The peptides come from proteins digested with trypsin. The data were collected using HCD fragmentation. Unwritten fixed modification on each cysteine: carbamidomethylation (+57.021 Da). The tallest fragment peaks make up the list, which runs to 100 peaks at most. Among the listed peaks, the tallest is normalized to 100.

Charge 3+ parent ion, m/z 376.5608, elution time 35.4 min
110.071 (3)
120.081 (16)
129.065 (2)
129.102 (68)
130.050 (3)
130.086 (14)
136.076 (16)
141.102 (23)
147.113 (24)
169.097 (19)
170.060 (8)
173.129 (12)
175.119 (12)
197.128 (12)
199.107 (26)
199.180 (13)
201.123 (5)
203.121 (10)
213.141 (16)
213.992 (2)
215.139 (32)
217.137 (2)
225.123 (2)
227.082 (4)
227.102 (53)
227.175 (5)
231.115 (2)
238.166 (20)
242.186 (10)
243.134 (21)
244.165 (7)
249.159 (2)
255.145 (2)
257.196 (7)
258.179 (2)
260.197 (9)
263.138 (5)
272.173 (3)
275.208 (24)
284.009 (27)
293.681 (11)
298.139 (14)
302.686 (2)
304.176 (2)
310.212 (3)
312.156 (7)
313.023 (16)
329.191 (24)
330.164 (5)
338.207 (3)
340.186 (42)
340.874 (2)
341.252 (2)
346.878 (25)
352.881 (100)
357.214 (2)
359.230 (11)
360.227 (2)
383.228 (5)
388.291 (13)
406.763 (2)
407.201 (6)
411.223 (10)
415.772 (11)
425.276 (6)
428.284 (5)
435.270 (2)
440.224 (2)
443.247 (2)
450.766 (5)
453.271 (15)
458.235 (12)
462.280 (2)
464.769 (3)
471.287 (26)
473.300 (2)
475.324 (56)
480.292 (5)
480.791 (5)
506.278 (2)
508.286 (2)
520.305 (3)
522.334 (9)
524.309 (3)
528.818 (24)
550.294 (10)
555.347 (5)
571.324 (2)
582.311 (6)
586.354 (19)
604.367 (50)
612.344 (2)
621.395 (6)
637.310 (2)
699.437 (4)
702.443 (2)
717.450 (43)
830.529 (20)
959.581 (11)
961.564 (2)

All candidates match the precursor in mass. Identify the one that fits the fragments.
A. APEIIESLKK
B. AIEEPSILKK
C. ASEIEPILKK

Pick A, APEIIESLKK.

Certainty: confident
Peak assignments:
* 129.102 = y1-H2O
* 130.086 = y1-NH3
* 141.102 = a2
* 147.113 = y1
* 169.097 = b2
* 238.166 = y4^2
* 257.196 = y2-H2O
* 258.179 = y2-NH3
* 275.208 = y2
* 293.681 = y5-H2O^2
* 298.139 = b3
* 302.686 = y5^2
* 312.156 = int(IES-H2O)
* 330.164 = int(IES)
* 340.186 = int(PEI)
* 352.881 = y9^3
* 359.230 = y6^2
* 383.228 = a4
* 388.291 = y3
* 406.763 = y7-H2O^2
* 411.223 = b4
* 415.772 = y7^2
* 443.247 = int(IIES)
* 453.271 = int(PEII)
* 471.287 = y8-H2O^2
* 475.324 = y4
* 480.292 = y8^2
* 480.791 = y8^2 13C
* 520.305 = y9-NH3^2
* 524.309 = b5
* 528.818 = y9^2
* 582.311 = int(PEIIE)
* 586.354 = y5-H2O
* 604.367 = y5
* 699.437 = y6-H2O
* 717.450 = y6
* 830.529 = y7
* 959.581 = y8